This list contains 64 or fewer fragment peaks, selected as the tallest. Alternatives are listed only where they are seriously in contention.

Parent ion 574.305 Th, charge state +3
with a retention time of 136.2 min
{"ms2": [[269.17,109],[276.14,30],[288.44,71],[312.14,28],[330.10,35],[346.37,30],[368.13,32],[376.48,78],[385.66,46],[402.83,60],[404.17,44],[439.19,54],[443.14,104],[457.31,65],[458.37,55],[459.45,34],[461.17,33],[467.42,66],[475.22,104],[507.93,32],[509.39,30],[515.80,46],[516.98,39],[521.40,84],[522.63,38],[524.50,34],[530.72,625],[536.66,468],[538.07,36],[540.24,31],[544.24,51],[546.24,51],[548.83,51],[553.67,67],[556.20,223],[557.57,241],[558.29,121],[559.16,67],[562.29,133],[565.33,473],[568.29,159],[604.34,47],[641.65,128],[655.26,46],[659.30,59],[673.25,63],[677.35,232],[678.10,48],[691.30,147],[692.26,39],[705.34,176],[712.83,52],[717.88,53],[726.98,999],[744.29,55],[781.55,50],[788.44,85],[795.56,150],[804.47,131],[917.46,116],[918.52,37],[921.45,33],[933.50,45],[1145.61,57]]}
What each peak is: y2 +HL at 269.17, y3 +V at 368.13, y6 +DHA at 691.30, y7 +I at 804.47, y7²⁺ at 402.83, y8 +E at 933.50, y8²⁺ at 467.42, b3 +[TMT6plex]-AGV at 457.31, b4 +T at 558.29, b5 +T at 659.30, b6 +E at 788.44, b7 +E at 917.46, b8²⁺ +I at 515.80, b9 +D at 1145.61, b10²⁺ +H at 641.65, b11²⁺ +A at 677.35, b12²⁺ +V at 726.98, b13²⁺ +H at 795.56, b13³⁺ at 530.72, precursor-H2O³⁺ at 568.29, y6 13C at 692.26, b7 13C at 918.52
Candidate sequences:
1. [TMT6plex]-AGVTTEEIDHAVHL	very high
Molecular formula: C72[13C]4H122N19[15N]O25 | Calculated monoisotopic mass: 1719.8995 Da | Share of listed intensity explained: 50% | Bonds covered: 11 of 13 | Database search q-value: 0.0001

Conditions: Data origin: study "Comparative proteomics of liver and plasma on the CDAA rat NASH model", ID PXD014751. The sample was taken from Rattus norvegicus. Conditions of this sample: strain: Han Wistar (RjHan:WI); time: 12 weeks on diet; diet: CDAA and CSAA animals mixed in one TMT plex. Digested with trypsin. How were the spectra acquired? On Orbitrap Fusion Lumos, using CID. The fragment scans are low resolution (about ±0.5 m/z).